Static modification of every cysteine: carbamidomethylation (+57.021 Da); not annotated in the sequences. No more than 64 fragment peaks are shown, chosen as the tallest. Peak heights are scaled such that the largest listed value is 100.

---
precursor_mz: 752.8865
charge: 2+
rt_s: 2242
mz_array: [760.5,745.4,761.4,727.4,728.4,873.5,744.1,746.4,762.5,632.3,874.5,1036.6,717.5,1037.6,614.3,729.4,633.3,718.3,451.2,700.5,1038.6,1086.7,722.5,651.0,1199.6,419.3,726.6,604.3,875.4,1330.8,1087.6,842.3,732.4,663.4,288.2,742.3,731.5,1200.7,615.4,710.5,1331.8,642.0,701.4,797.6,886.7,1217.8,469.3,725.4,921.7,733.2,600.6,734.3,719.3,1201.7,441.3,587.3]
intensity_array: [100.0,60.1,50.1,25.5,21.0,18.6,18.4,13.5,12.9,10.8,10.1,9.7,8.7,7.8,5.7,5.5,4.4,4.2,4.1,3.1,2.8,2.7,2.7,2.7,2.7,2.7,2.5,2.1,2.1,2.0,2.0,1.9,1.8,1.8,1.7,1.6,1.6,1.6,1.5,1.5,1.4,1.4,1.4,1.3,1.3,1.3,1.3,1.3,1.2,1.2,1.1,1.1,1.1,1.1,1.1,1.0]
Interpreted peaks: 419.3 = y3, 663.4 = y5, 760.5 = y6, 873.5 = y7, 1036.6 = y8, 651.0 = y10^2, 632.3 = b5, 745.4 = b6, 1086.7 = b9, 1330.8 = b11, 451.2 = b4-18, 614.3 = b5-18, 727.4 = b6-18, 604.3 = a5, 717.5 = a6, 744.1 = p-18^2, 615.4 = b5-18 iso1, 633.3 = b5 iso1, 746.4 = b6 iso1, 761.4 = y6 iso1, 874.5 = y7 iso1, 1037.6 = y8 iso1, 1087.6 = b9 iso1, 1331.8 = b11 iso1
Hits:
#1 GFTYYIPPFMIR	firm
Theoretical neutral mass: 1503.7584 Da
Intensity explained: 80%
Protein: Serine--tRNA ligase (serS, A0AAC9QUM4)
Species: Eubacterium limosum
Neutral mass: 1503.758 Da
Order taken from the database: G1-F2, T3-Y4, P8-F9, M10-I11

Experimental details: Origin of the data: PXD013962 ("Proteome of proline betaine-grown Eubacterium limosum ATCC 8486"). The sample analysed here came from Eubacterium limosum. Anaerobic cultures harvested at OD600 0.45; cryogrinding, RIPA and urea/thiourea lysis, TCA precipitation, trypsin digestion; 2D LC (high-pH C18, 8 fractions, then low-pH C18) on Orbitrap Fusion with CID/ETD ion-trap MS2. Sample conditions: strain: ATCC 8486; material: cells; medium: defined medium with 50 mM proline betaine; treatment: growth substrate proline betaine. Proteolysis: trypsin. The instrument was Orbitrap Fusion. Expect fragment mass errors of up to 0.5 m/z.